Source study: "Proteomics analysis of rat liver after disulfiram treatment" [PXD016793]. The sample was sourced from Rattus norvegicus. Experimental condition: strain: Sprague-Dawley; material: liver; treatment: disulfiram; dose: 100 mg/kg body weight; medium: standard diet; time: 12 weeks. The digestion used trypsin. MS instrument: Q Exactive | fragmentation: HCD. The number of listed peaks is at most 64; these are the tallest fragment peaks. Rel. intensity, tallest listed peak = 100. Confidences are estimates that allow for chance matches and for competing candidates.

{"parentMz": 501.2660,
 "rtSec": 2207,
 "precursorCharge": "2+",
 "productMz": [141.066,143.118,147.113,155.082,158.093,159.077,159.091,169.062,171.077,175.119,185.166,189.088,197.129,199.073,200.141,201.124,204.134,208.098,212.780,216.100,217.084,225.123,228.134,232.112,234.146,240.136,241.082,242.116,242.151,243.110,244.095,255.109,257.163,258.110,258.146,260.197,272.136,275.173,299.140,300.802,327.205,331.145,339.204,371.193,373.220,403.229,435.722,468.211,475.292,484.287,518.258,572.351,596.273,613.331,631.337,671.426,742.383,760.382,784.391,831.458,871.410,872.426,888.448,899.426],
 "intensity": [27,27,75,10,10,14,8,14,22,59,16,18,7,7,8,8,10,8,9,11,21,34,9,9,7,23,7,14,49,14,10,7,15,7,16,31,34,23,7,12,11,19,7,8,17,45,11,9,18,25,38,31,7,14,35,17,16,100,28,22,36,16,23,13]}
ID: IQELN[Deamidated]GAQK - near certain
Molecular formula: C42H72N12O16
Theoretical neutral mass: 1000.5189 Da
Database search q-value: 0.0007
Neutral mass: 1000.517 Da
Peak identities: y1 (147.113); y2 (275.173); y4 (403.229); y5 (518.258); y6 (631.337); y7 (760.382); y8 (888.448); b2 (242.151); b3 (371.193); y2-H2O (257.163); y2-NH3 (258.146); y7-H2O (742.383); y8-NH3 (871.410); y8-H2O++ (435.722); b2-NH3 (225.123); internal-N[Deamidated]GA (244.095)